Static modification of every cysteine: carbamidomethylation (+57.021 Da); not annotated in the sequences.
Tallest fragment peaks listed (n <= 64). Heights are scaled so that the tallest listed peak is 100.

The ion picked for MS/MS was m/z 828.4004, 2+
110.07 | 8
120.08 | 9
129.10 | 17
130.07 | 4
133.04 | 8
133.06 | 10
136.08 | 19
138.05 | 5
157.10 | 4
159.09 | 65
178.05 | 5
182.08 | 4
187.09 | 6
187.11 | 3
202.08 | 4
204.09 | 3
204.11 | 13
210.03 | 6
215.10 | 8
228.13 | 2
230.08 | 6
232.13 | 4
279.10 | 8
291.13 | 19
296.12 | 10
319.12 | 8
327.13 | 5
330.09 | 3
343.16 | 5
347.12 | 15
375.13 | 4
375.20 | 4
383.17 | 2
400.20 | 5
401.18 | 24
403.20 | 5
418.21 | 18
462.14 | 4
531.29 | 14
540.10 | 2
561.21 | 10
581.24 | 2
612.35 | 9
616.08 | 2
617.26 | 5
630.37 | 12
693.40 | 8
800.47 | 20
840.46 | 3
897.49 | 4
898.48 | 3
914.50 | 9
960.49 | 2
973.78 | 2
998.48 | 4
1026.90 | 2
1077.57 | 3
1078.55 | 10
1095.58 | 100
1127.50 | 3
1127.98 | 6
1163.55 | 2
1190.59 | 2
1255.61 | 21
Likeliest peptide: VDWCPTGFKVGINY [high]
Precursor error: +2.9 ppm
Observed mass: 1654.786 Da
Residues the ladder does not order: V1-D2, P5-T6, K9-I12
Matched peaks:
110.07 | 8 = none
120.08 | 9 = immonium F
129.10 | 17 = int VG-CO
130.07 | 4 = none
133.04 | 8 = immonium C(cam)
133.06 | 10 = none
136.08 | 19 = immonium Y
138.05 | 5 = none
157.10 | 4 = int VG
159.09 | 65 = immonium W
178.05 | 5 = none
182.08 | 4 = y1+
187.09 | 6 = none
187.11 | 3 = a2+
202.08 | 4 = none
204.09 | 3 = none
204.11 | 13 = none
210.03 | 6 = none
215.10 | 8 = b2+
228.13 | 2 = int IN
230.08 | 6 = none
232.13 | 4 = none
279.10 | 8 = y2-NH3+
291.13 | 19 = none
296.12 | 10 = y2+
319.12 | 8 = int WC-CO
327.13 | 5 = none
330.09 | 3 = none
343.16 | 5 = none
347.12 | 15 = int WC
375.13 | 4 = none
375.20 | 4 = none
383.17 | 2 = b3-H2O+
400.20 | 5 = none
401.18 | 24 = b3+
403.20 | 5 = int PTGF
418.21 | 18 = none
462.14 | 4 = int DWC
531.29 | 14 = int PTGFK
540.10 | 2 = none
561.21 | 10 = b4+
581.24 | 2 = none
612.35 | 9 = none
616.08 | 2 = none
617.26 | 5 = none
630.37 | 12 = int PTGFKV
693.40 | 8 = y6+
800.47 | 20 = none
840.46 | 3 = y7+
897.49 | 4 = y8+
898.48 | 3 = none
914.50 | 9 = none
960.49 | 2 = none
973.78 | 2 = none
998.48 | 4 = none
1026.90 | 2 = none
1077.57 | 3 = y10-H2O+
1078.55 | 10 = y10-NH3+
1095.58 | 100 = y10+
1127.50 | 3 = none
1127.98 | 6 = none
1163.55 | 2 = none
1190.59 | 2 = none
1255.61 | 21 = y11+

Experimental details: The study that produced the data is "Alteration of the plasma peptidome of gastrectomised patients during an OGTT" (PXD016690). The sample was sourced from Homo sapiens. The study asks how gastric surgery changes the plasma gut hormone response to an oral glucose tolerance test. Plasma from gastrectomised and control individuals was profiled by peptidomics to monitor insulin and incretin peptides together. Recorded for this sample: material: blood plasma; extract: acetonitrile precipitation and HLB solid-phase extraction (peptides). Keep in mind that nobody digested this sample with a protease before measuring it. Measurements were performed with Q Exactive as the instrument.